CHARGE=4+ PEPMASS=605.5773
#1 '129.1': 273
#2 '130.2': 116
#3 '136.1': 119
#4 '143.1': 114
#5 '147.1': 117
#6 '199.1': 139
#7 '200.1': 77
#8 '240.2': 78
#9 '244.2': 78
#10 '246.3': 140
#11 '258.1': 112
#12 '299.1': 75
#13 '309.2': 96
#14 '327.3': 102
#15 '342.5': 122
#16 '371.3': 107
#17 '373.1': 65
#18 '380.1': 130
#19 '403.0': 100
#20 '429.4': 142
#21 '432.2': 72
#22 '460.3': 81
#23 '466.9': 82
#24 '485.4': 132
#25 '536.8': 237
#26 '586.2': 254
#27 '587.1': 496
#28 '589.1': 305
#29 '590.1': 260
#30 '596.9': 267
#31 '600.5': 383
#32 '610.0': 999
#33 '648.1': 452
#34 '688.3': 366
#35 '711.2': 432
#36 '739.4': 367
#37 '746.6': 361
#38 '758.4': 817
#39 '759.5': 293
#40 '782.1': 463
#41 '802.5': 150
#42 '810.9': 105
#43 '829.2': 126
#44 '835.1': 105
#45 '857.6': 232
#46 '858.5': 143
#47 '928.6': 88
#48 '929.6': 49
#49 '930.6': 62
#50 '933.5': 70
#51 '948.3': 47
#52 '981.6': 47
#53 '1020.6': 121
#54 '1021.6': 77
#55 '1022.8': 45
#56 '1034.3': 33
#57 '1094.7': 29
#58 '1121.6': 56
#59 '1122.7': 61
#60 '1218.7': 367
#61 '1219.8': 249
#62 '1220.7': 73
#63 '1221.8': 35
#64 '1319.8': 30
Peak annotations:
mz,ion
147.1,y1 +K
802.5,y7
933.5,y8 +M
1020.6,y9 +S
1121.6,y10 +T
1218.7,y11 +P
610.0,y11++
1319.8,y12 +T
711.2,y13++ +T
746.6,y14++ +A
782.1,y15++ +A
299.1,b3 +KVA
485.4,b5 +SV
600.5,b6 +D
758.4,b8 +SA
380.1,b8++
857.6,b9 +V
429.4,b9++
928.6,b10 +A
129.1,y1-H2O
258.1,y2-NH3
981.6,b11-H2O
759.5,b8 13C
858.5,b9 13C
929.6,b10 13C
1021.6,y9 13C
1219.8,y11 13C
Candidate: KVASVDSAVAATTPTSMATVQKQK
ID confidence: almost certain, 99%
Also possible: none found
Modified residues: none
Calculated monoisotopic mass: 2418.2788 Da
Precursor error: +0.5 ppm
Intensity explained: 54%
Backbone bonds with an ion: 14 of 23
Protein's organism: Homo sapiens
Observed mass: 2418.280 Da
Order taken from the database: K1-A3, S4-V5, S7-A8, A18-Q23

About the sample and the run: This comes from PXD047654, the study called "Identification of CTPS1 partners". The sample material stems from Homo sapiens. Sample conditions: strain: HEK293T; material: cells; extract: GFP-Trap immunoprecipitate, on-bead tryptic digest. Protease: trypsin. Note that the data were acquired on Orbitrap Fusion with HCD fragmentation. Expect fragment mass errors of up to 0.5 m/z.